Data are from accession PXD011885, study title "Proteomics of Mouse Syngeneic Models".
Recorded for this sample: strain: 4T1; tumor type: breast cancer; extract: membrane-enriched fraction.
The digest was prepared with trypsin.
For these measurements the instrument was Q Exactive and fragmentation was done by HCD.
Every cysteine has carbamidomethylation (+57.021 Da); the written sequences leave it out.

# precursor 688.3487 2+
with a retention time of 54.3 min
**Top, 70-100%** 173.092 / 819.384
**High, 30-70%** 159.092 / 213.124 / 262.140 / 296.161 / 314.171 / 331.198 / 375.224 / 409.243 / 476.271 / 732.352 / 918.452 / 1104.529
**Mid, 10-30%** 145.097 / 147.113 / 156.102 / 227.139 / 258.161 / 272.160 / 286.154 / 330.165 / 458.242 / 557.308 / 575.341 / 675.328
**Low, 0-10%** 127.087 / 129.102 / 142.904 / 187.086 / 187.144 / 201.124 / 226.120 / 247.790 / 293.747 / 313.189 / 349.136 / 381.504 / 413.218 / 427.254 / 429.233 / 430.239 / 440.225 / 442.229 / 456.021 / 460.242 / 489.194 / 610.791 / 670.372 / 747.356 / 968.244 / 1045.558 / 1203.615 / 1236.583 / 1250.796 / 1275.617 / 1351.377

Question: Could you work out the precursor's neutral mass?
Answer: It comes to 1374.683 Da, via (m/z − 1.00728) × 2.

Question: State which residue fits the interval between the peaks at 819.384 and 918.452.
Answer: The gap is 99.068, which matches valine (V), residue mass 99.068.

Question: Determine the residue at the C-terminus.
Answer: The residue is lysine (K).

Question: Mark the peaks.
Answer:
147.113 → y1 +K
331.198 → y3 +PS
460.242 → y4 +E
675.328 → y6 +SQ
732.352 → y7 +G
819.384 → y8 +S
918.452 → y9 +V
1104.529 → y10 +W
173.092 → b2 +TA
272.160 → b3 +V
458.242 → b4 +W
557.308 → b5 +V
129.102 → y1-H2O
313.189 → y3-H2O
314.171 → y3-NH3
442.229 → y4-H2O
440.225 → b4-H2O
145.097 → a2
258.161 → VW-CO internal
286.154 → VW internal
159.092 → Imm-W

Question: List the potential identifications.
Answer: TAVWVSGSQEPSK (prob. 99%)

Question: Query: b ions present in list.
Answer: b2, b3, b4 and b5.

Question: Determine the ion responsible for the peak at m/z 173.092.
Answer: The signal at m/z 173.092 corresponds to b2, namely the first 2 residues (TA), charge 1+.

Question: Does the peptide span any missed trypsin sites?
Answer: Missed sites: 0.

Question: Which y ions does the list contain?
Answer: y1, y3, y4, y6, y7, y8, y9 and y10.